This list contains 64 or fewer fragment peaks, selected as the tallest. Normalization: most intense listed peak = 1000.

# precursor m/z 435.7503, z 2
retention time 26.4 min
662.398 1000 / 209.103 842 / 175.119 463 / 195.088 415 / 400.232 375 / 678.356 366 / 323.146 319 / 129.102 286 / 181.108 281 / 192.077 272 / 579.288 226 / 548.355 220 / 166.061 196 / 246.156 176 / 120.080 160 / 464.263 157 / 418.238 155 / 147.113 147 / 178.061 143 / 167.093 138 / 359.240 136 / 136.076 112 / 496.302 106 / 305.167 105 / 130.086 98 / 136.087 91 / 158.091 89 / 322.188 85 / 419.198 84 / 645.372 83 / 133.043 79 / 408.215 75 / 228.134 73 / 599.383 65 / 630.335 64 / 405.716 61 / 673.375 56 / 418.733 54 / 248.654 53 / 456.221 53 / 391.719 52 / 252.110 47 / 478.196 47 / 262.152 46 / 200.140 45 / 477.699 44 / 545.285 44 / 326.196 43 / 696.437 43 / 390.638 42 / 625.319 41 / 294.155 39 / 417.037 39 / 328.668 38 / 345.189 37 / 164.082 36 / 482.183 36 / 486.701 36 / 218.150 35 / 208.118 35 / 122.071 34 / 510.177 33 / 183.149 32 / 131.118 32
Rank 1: AHNIIFR - 0.98
Modified residues: none; Monoisotopic mass: 869.4872 Da; Bonds covered: 5 of 6; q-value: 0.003; From protein: Sushi domain-containing protein (A0A8P4GCI1); Position in protein: 139-145; Organism: Dicentrarchus labrax; Observed mass: 869.486 Da; Order taken from the database: none
Fragment assignments:
662.398 1000 [y5] / 209.103 842 [b2] / 175.119 463 [y1] / 195.088 415 [none] / 400.232 375 [y6^2] / 678.356 366 [none] / 323.146 319 [b3] / 129.102 286 [none] / 181.108 281 [a2] / 192.077 272 [none] / 579.288 226 [none] / 548.355 220 [y4] / 166.061 196 [none] / 246.156 176 [none] / 120.080 160 [imm F] / 464.263 157 [none] / 418.238 155 [none] / 147.113 147 [none] / 178.061 143 [none] / 167.093 138 [none] / 359.240 136 [none] / 136.076 112 [none] / 496.302 106 [none] / 305.167 105 [none] / 130.086 98 [none] / 136.087 91 [none] / 158.091 89 [y1-NH3] / 322.188 85 [y2] / 419.198 84 [none] / 645.372 83 [y5-NH3] / 133.043 79 [none] / 408.215 75 [none] / 228.134 73 [int NI] / 599.383 65 [none] / 630.335 64 [none] / 405.716 61 [none] / 673.375 56 [none] / 418.733 54 [none] / 248.654 53 [none] / 456.221 53 [none] / 391.719 52 [y6-NH3^2] / 252.110 47 [int HN] / 478.196 47 [none] / 262.152 46 [none] / 200.140 45 [int NI-CO] / 477.699 44 [none] / 545.285 44 [none] / 326.196 43 [none] / 696.437 43 [none] / 390.638 42 [none] / 625.319 41 [none] / 294.155 39 [none] / 417.037 39 [none] / 328.668 38 [none] / 345.189 37 [none] / 164.082 36 [none] / 482.183 36 [none] / 486.701 36 [none] / 218.150 35 [none] / 208.118 35 [none] / 122.071 34 [none] / 510.177 33 [none] / 183.149 32 [none] / 131.118 32 [none]

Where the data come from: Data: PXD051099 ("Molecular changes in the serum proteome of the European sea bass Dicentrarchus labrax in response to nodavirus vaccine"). Organism: Dicentrarchus labrax. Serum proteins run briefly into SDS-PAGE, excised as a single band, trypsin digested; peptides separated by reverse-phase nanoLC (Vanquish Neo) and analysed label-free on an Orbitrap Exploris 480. Recorded for this sample: material: blood serum. The peptides result from digestion with trypsin. Measured on Orbitrap Exploris 480.